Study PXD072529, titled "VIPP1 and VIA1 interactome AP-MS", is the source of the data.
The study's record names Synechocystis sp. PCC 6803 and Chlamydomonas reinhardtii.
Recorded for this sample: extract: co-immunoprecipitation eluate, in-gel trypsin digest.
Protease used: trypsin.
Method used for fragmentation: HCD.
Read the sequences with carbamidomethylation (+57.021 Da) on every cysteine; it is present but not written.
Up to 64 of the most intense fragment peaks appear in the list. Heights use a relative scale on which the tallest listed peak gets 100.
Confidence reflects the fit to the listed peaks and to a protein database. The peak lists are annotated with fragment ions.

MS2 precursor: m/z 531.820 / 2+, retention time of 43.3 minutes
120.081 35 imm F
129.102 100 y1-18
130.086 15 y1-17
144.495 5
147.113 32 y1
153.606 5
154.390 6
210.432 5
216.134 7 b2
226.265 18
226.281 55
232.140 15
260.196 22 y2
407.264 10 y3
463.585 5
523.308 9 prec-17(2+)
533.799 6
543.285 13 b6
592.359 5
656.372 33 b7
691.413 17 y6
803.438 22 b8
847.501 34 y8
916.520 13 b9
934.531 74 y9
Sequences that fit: {"KSGVGNIFIK": "99%"}
Modified residues: none; Formula: C49H83N13O13; Calculated monoisotopic mass: 1061.6233 Da; Explained intensity: 78%; Bond coverage: 7 of 9; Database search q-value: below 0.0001